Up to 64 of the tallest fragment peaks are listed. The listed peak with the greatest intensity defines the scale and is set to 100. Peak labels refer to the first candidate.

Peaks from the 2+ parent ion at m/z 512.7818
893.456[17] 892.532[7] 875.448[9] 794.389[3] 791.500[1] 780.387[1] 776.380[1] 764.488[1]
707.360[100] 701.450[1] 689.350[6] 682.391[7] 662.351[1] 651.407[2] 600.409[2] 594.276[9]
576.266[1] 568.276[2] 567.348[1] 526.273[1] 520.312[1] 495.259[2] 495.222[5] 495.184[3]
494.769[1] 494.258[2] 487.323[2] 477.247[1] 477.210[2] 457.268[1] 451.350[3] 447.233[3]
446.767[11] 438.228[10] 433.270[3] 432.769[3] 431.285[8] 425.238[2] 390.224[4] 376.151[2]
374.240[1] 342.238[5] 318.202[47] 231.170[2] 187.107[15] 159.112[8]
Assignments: 231.170 = y_2 +VI, 318.202 = y_3 +S, 431.285 = y_4 +L, 594.276 = b_5, 707.360 = b_6 +L, 794.389 = b_7 +S, 893.456 = b_8 +V, 376.151 = b_3-H2O, 576.266 = b_5-H2O, 689.350 = b_6-H2O, 776.380 = b_7-H2O, 875.448 = b_8-H2O, 159.112 = int(SV-CO), 187.107 = int(SV)
Suggested sequence: TYEVTLSVI (confidence 75%); alternatively TTYDLLSVI (confidence 10%)
More than one sequence is compatible with the scan.
Likely interfering peptide: VPIFPQPLI, charge 2, m/z 512.32; its peaks: 342.238 = y_3, 567.348 = y_5, 682.391 = b_6, 892.532 = b_8

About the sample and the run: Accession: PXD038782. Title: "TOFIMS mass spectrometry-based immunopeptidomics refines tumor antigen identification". The sample was prepared from Homo sapiens. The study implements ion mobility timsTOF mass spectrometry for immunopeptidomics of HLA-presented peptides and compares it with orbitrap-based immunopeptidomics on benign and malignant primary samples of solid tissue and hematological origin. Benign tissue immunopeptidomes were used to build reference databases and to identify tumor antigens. Conditions of this sample: extract: HLA ligand immunoaffinity purification; method: Orbitrap Fusion Lumos DDA. The workflow contained no protease digestion step. The fragmentation method was CID.